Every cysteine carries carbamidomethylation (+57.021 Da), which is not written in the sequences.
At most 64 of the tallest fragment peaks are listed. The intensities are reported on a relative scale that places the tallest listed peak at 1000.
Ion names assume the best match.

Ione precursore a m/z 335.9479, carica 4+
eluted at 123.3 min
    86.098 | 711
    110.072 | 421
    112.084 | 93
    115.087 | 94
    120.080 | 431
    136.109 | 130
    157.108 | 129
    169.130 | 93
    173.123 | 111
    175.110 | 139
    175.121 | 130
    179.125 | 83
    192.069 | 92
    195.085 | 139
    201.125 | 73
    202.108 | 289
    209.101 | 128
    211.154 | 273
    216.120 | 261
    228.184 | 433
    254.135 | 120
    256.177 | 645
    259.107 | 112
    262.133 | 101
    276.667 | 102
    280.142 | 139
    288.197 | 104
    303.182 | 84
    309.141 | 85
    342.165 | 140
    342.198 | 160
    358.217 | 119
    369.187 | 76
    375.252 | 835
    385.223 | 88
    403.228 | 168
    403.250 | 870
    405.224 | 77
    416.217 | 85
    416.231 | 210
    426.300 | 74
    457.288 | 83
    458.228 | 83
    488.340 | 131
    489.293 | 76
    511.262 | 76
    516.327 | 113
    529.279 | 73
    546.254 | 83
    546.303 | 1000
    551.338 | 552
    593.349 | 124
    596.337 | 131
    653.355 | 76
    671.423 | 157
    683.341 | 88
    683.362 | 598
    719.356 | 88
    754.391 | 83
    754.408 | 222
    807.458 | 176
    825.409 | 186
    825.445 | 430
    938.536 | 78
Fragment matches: 175.121 is y1, 288.197 is y2, 489.293 is y4, 546.303 is y5, 683.362 is y6, 342.198 is y6²⁺, 754.391 is y7, 825.445 is y8, 938.536 is y9, 256.177 is b2, 403.250 is b3, 516.327 is b4, 157.108 is y1-H2O, 358.217 is y3-NH3, 529.279 is y5-NH3, 369.187 is y7-NH3²⁺, 807.458 is y8-H2O, 120.080 is b2-NH3²⁺, 385.223 is b3-H2O, 228.184 is a2, 375.252 is a3, 488.340 is a4, 195.085 is HG internal, 201.125 is SL internal, 209.101 is AH internal, 259.107 is GNS internal, 280.142 is AAH internal, 86.098 is immonium L/I, 110.072 is immonium H, 112.084 is immonium R-NH3
Rank 1: RVFIAAHGNSLR (confidence 99%)
Modifications: none; Molecular formula: C59H97N21O15; Calculated mass: 1339.7473 Da; Precursor mass error: +11.3 ppm; Intensity explained: 64%; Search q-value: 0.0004; Protein: Phosphoglycerate mutase (pgam1.L, Q6IRQ8); Location: 180-191; Species: Xenopus laevis; Stretches of unproven order: R1-V2, N9-S10

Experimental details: Sample from Xenopus laevis. Protein cleavage by trypsin.